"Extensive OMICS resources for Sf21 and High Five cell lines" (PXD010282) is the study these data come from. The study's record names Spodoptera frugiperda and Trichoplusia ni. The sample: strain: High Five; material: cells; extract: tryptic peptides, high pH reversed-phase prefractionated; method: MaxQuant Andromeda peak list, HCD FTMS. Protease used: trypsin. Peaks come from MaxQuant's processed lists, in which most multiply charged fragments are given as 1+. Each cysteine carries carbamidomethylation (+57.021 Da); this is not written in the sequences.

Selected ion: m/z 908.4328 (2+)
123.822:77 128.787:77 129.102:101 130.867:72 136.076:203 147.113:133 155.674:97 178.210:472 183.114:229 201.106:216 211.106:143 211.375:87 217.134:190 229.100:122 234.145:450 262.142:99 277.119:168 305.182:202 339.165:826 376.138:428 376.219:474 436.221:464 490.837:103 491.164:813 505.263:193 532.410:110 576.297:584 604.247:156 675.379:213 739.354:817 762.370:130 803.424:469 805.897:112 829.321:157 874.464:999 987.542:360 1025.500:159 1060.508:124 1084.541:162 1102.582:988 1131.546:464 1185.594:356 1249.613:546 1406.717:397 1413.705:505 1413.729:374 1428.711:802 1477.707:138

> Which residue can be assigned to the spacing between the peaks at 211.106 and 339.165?
The observed gap, 128.059, agrees with the residue mass of glutamine (Q), 128.059.

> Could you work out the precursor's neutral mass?
1814.851 Da; that is (m/z − 1.00728) times 2.

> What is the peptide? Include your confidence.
{"[-17.0265]-QVQPMM[+15.9949]DLAQVAEAASK": 0.90, "[-17.0265]-QVQPM[+15.9949]MDLAQVAEAASK": 0.05}
The doubt is over which residue is modified.

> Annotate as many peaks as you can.
874.464 (y9); 1102.582 (y11); 339.165 (b3); 739.354 (y14²⁺); 491.164 (int PMM[+15.9949]D); 576.297 (y6); 1249.613 (y12); 1413.705 (y14-CH4SO); 376.219 (y4); 803.424 (y8); 436.221 (b4); 234.145 (y2); 376.138 (int PMM[+15.9949]); 987.542 (y10); 183.114 (a2); 201.106 (int PM-CO); 305.182 (y3); 505.263 (y5); 829.321 (b7); 604.247 (int PMM[+15.9949]DL); 211.106 (b2); 1477.707 (y14); 147.113 (y1); 229.100 (int PM); 129.102 (y1-H2O)

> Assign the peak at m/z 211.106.
The peak at m/z 211.106 belongs to b2, i.e. the first 2 residues (QV), charge 1+.